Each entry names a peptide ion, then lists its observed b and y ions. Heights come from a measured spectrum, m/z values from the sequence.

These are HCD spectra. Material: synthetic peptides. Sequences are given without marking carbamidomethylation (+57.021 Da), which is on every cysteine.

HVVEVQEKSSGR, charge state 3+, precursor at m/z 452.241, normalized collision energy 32
175.119 13 y1
232.140 4 y2
237.135 57 b2
267.653 6 y5^2
319.172 20 y3
332.175 3 y6^2
336.203 19 b3
396.204 4 y7^2
406.204 100 y4
445.738 27 y8^2
465.246 60 b4
510.259 15 y9^2
534.299 52 y5
559.794 46 y10^2
564.314 33 b5
609.328 17 y11^2
663.342 54 y6
692.373 8 b6
791.401 37 y7
821.415 4 b7
890.469 21 y8
1019.512 19 y9

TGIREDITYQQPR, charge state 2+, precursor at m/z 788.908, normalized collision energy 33
272.172 40 y2
672.331 100 b6
792.400 40 y6
905.484 80 y7
1020.511 20 y8
1049.526 20 b9
1149.553 40 y9
1177.585 20 b10
1305.643 40 b11

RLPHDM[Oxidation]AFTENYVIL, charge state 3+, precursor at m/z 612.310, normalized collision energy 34
132.102 9 y1
245.186 30 y2
270.192 14 b2
310.169 2 b5^2
367.245 1 b3
383.687 5 b6^2
419.205 15 b7^2
492.740 20 b8^2
504.304 7 b4
543.263 16 b9^2
607.785 41 b10^2
619.331 9 b5
664.806 100 b11^2
746.338 32 b12^2
766.366 3 b6
837.404 6 b7
984.472 15 b8
1085.520 3 b9
1214.562 6 b10
1328.605 10 b11

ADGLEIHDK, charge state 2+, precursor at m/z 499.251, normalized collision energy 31
147.113 17 y1
187.071 39 b2
244.093 32 b3
262.140 24 y2
321.166 3 y5^2
357.177 4 b4
377.708 11 y6^2
399.199 56 y3
406.219 32 y7^2
463.733 25 y8^2
486.219 3 b5
512.283 50 y4
641.325 100 y5
754.409 17 y6
811.431 85 y7
851.389 3 b8
926.458 27 y8

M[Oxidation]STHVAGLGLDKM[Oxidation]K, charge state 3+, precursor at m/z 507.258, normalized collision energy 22
147.113 11 y1
211.625 14 y3^2
235.075 13 b2
269.139 3 y4^2
286.628 4 b5^2
294.148 6 y2
322.147 7 b6^2
325.681 8 y5^2
350.658 7 b7^2
354.191 34 y6^2
407.200 8 b8^2
410.733 10 y7^2
422.243 11 y3
435.711 12 b9^2
439.244 13 y8^2
473.181 5 b4
474.763 12 y9^2
492.253 10 b10^2
524.297 11 y10^2
537.270 24 y4
549.766 10 b11^2
572.250 5 b5
592.826 29 y11^2
613.814 4 b12^2
650.354 8 y5
686.866 21 y13^2
700.308 100 b7
707.376 33 y6
813.392 15 b8
870.414 15 b9
877.481 5 y8
948.518 3 y9
1098.525 5 b11

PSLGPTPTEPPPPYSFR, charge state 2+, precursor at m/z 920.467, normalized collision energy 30
175.119 2 y1
185.092 9 b2
298.176 5 b3
322.187 2 y2
355.198 6 b4
409.219 3 y3
452.250 1 b5
480.751 13 y8^2
553.298 7 b6
644.322 8 y11^2
669.336 5 y5
751.398 1 b8
766.388 10 y6
771.883 2 y14^2
828.425 1 y15^2
863.441 18 y7
880.441 7 b9
960.494 100 y8
1089.536 7 y9
1190.584 4 y10
1287.637 33 y11
1388.684 3 y12
1485.737 6 y13
1542.759 4 y14